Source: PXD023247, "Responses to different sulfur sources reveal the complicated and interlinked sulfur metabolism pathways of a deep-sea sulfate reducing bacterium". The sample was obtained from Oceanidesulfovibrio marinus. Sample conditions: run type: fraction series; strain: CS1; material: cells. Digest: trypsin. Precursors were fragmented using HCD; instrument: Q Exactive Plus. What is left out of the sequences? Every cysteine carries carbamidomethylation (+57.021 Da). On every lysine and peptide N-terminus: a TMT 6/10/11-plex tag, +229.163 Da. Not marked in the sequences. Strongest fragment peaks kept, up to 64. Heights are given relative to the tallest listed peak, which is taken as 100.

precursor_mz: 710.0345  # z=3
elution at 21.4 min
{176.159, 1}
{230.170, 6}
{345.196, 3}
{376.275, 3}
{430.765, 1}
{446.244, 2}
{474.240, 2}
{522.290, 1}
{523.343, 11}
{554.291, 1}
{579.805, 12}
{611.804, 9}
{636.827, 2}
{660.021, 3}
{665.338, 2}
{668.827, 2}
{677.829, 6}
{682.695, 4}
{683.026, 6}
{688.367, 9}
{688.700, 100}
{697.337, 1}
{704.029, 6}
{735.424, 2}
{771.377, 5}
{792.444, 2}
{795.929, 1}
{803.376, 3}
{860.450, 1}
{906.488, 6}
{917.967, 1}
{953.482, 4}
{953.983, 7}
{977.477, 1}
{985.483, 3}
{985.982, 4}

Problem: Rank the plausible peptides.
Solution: DEM(+15.99)KEDNGPDFK, probability 99%

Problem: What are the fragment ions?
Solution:
230.170,tag ion
345.196,b1
376.275,y1
446.244,a2
474.240,b2
523.343,y2
554.291,b5++
611.804,b6++
668.827,b7++
688.700,precursor-CH4SO+++
697.337,b8++
704.029,precursor-H2O+++
735.424,y4
792.444,y5
803.376,b10++
906.488,y6

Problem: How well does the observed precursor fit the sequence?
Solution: We calculate m/z 710.0327, so the error is +2.5 ppm.

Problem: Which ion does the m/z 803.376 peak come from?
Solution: mz=803.376; ion=b10++; description=the first 10 residues (DEMKEDNGPD), charge 2+

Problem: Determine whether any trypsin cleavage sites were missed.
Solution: The chain stayed uncut after K4, which makes 1.